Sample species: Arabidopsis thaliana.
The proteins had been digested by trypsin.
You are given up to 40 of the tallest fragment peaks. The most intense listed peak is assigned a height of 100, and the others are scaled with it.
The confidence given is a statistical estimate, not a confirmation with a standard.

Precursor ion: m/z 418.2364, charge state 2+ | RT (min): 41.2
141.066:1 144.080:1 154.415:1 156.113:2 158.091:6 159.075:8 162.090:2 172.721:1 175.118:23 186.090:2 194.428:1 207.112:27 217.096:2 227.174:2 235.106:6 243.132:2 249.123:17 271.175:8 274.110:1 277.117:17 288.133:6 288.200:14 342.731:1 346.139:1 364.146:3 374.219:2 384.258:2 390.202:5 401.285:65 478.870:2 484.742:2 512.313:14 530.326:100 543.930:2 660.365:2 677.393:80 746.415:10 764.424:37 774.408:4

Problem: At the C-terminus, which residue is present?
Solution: Arginine (R).

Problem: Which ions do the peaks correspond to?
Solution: 141.07 b2-H2O; 158.09 y1-NH3; 159.08 b2; 175.12 y1; 207.11 internal SF-CO; 217.10 internal SF-H2O; 227.17 internal LL; 235.11 internal SF; 243.13 internal EL; 249.12 internal FE-CO; 271.18 y2-NH3; 277.12 internal FE; 288.13 b3-H2O; 288.20 y2; 346.14 internal SFE-H2O; 364.15 internal SFE; 384.26 y3-NH3; 390.20 internal FEL; 401.29 y3; 512.31 y4-H2O; 530.33 y4; 660.37 y5-NH3; 677.39 y5; 746.42 y6-H2O; 764.42 y6

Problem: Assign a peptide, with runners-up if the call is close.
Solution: ASFELLR
Match confidence: very strong